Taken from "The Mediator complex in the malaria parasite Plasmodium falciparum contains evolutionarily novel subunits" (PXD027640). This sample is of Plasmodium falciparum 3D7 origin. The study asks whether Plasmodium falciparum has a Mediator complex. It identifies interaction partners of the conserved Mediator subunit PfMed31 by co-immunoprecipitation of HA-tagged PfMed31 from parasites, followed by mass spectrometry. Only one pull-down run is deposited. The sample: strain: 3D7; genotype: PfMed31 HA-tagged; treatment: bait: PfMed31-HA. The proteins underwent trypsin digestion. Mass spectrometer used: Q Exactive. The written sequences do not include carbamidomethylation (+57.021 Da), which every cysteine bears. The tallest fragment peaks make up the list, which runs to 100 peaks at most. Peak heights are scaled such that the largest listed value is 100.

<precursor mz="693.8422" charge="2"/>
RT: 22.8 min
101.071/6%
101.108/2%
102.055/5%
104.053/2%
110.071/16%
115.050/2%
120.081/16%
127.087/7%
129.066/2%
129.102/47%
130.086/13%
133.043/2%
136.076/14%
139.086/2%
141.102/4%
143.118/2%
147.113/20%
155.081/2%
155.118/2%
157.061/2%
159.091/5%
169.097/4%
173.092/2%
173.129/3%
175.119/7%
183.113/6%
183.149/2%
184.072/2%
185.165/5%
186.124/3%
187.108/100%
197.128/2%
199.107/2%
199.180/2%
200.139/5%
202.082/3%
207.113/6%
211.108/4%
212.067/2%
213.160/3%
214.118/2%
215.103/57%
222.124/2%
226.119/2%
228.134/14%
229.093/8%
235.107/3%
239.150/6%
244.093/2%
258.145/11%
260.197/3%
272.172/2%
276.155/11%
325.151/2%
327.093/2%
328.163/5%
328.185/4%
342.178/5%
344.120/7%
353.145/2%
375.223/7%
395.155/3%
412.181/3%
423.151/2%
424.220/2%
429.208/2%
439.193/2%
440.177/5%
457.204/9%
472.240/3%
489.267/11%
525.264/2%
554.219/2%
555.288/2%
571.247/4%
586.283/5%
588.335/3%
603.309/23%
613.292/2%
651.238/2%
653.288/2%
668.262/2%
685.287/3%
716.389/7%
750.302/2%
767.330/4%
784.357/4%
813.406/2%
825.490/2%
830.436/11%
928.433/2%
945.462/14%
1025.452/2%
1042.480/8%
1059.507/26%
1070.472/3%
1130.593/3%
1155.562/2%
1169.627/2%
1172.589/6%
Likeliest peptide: DVINDNINNVEK (90%)
Elemental formula: C57H95N17O23
Monoisotopic mass: 1385.6787 Da
Precursor error: -6.4 ppm
Explained intensity: 68%
Bond coverage: 10 of 11
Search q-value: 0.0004
Protein: Mediator of RNA polymerase II transcription subunit 14 (cg2, O15792)
Protein positions: 2568-2579
Precursor neutral mass: 1385.670 Da
Order taken from the database: D1-V2
What each peak is: K immonium at 101.108 | E immonium at 102.055 | y(1)-H2O at 129.102 | y(1)-NH3 at 130.086 | y(1) at 147.113 | internal VI-CO at 185.165 | internal NV-CO at 186.124 | a(2) at 187.108 | internal IN-CO at 200.139 | internal VI at 213.160 | internal NV at 214.118 | b(2) at 215.103 | internal IN at 228.134 | internal NN at 229.093 | y(2)-H2O at 258.145 | y(2) at 276.155 | internal NNV at 328.163 | b(3) at 328.185 | internal NIN at 342.178 | internal NDN at 344.120 | y(3) at 375.223 | b(4)-H2O at 424.220 | internal INDN at 457.204 | y(4)-NH3 at 472.240 | y(4) at 489.267 | y(5)-NH3 at 586.283 | y(5) at 603.309 | b(6)-H2O at 653.288 | y(6) at 716.389 | y(7)-NH3 at 813.406 | y(7) at 830.436 | y(8)-NH3 at 928.433 | y(8) at 945.462 | y(9)-NH3 at 1042.480 | y(9) at 1059.507 | y(10)-NH3 at 1155.562 | y(10) at 1172.589